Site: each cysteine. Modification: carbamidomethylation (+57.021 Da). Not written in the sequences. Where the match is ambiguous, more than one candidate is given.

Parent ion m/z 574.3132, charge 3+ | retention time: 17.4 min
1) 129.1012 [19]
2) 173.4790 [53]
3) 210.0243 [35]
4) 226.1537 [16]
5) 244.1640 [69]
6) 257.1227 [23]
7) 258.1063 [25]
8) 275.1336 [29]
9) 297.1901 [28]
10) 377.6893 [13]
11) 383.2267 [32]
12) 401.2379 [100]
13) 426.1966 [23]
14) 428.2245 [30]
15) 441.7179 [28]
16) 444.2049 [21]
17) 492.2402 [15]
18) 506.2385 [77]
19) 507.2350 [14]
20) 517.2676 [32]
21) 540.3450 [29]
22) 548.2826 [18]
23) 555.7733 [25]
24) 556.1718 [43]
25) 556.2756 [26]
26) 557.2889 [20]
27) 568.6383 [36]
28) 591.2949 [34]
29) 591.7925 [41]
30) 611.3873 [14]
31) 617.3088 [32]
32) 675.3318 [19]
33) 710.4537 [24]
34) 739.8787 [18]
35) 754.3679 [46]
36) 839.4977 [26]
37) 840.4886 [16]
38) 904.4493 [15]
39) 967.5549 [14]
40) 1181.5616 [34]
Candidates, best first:
1. RNQAFHQEVAPAKPK (prob. 0.99)
Modifications: none; Molecular formula: C76H121N25O21; Cleavages seen: 8 of 14; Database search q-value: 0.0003; Species: Schizosaccharomyces japonicus; Neutral mass: 1719.918 Da
Peaks accounted for:
y2	244.1640
y5	540.3450
y6	611.3873
y7	710.4537
y8	839.4977
y9	967.5549
b5	617.3088
b6	754.3679
b6(2+)	377.6893
b7(2+)	441.7179
b8(2+)	506.2385
b9(2+)	555.7733
b10	1181.5616
b10(2+)	591.2949
b12(2+)	675.3318
y1-18	129.1012
y2-18	226.1537
precursor-17(3+)	568.6383
int(QE)	258.1063
int(PAK)	297.1901
b9(2+) isotope	556.2756
b10(2+) isotope	591.7925

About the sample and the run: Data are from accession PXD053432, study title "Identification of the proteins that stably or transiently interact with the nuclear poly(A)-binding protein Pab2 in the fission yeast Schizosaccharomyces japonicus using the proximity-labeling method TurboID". The sample was sourced from Schizosaccharomyces japonicus. The study asks which proteins stably or transiently associate with the nuclear poly(A)-binding protein Pab2 in fission yeast Schizosaccharomyces japonicus, as part of work on Pab2's role in centromeric heterochromatin. Biotinylated proteins from a strain expressing Pab2-TurboID were compared with those from the untagged parental strain. Conditions of this sample: material: vegetative cells; genotype: Pab2-TurboID fusion; treatment: bait: Pab2-TurboID proximity labeling; extract: streptavidin enrichment of biotinylated proteins. The peptides come from proteins digested with trypsin. Acquisition details: instrument Orbitrap Fusion, fragmentation HCD.